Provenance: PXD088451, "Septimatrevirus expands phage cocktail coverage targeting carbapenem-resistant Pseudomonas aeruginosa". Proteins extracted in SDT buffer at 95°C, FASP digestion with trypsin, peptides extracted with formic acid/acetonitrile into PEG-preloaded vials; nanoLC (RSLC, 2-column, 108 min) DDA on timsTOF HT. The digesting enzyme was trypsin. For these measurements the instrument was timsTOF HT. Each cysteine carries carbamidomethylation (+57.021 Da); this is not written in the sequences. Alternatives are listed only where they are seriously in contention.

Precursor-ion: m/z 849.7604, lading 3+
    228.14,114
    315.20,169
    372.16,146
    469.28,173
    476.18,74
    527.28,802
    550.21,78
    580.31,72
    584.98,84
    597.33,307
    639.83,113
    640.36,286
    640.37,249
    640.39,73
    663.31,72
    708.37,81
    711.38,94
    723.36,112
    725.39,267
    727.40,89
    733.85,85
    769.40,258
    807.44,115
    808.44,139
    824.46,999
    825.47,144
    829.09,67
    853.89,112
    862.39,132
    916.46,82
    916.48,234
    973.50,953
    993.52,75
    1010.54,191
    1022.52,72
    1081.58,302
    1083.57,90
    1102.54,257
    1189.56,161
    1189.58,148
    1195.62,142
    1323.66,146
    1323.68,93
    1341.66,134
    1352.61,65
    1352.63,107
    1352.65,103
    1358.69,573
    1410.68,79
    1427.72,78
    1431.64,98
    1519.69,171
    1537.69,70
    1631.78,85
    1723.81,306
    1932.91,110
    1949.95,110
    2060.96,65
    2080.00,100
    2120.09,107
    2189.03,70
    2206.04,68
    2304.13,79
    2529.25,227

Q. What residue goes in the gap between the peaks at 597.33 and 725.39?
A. Gap 128.06: glutamine (Q), residue mass 128.06.

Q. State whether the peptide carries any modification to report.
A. Negative.

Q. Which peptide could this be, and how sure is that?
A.
- LNLQQQVWANYSEGFELPDPAK (prob. 99%)

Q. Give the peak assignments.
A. 824.46 = b7, 973.50 = y9, 527.28 = y5, 1358.69 = b11, 597.33 = b5, 1723.81 = y15, 1081.58 = b9, 640.36 = y6, 725.39 = b6, 769.40 = y7, 1102.54 = y10, 916.48 = y8, 1010.54 = b8, 469.28 = b4, 1519.69 = y14-H2O, 315.20 = y3, 1189.58 = y11, 372.16 = internal-WAN, 1195.62 = b10, 1341.66 = b11-NH3, 862.39 = y15++, 807.44 = b7-NH3, 853.89 = y15-NH3++, 1932.91 = y17-H2O, 1352.63 = y12, 1631.78 = b14, 733.85 = y13++, 708.37 = b6-NH3, 1427.72 = b12-H2O, 993.52 = b8-NH3, 580.31 = b5-NH3, 2189.03 = y19-H2O, 1537.69 = y14, 2060.96 = y18-H2O

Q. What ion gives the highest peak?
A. Ion b7 is the peak at m/z 824.46: the first 7 residues (LNLQQQV), charge 1+.

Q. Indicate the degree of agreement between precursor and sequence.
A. The error is +6.0 ppm, given a calculated m/z of 849.7553.